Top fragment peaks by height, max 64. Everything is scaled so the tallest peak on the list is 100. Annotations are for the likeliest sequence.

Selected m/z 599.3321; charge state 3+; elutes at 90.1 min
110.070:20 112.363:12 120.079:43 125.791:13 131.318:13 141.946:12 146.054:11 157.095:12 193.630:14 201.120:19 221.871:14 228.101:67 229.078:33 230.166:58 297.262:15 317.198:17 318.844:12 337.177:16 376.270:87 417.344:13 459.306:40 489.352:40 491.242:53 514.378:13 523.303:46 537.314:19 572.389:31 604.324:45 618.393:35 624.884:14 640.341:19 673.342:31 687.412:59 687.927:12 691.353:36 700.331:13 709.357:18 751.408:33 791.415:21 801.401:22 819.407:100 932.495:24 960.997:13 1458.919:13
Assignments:
230.166  intact tag
376.270  y1
459.306  y2-CH4SO
491.242  b2
523.303  y2
572.389  y3-CH4SO
604.324  b3
673.342  b4-H2O
687.412  y4-CH4SO
691.353  b4
751.408  y4
791.415  a5
801.401  b5-H2O
819.407  b5
932.495  b6
Top hit: [+229.1629]-TC[+57.0215]LSQLLDIM[+15.9949]K[+229.1629]
Posterior probability: 0.99
Mods: a TMT 6/10/11-plex tag on the N-terminus, carbamidomethylation on C2, oxidation on M10 and a TMT 6/10/11-plex tag on K11 | Formula: C72[13C]8H140N16[15N]2O23S2 | Monoisotopic mass: 1794.9989 Da | Precursor mass error: -13.6 ppm | Bonds covered: 8 of 10 | Protein: Cyclin-H (Ccnh, Q61458) | Location: 243-253 | Protein's organism: Mus musculus | Measured neutral mass: 1794.974 Da | Residues the ladder does not order: T1-C2, D8-I9

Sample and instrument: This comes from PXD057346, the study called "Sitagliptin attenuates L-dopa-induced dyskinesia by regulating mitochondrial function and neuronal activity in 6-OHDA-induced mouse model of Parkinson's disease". This one is from Mus musculus. Recorded for this sample: run type: fraction series; material: striatum; mixed conditions: vehicle + L-dopa and sitagliptin + L-dopa; fraction: fraction 03. Proteins were cut into peptides with trypsin. Acquired on Orbitrap Exploris 240 with HCD.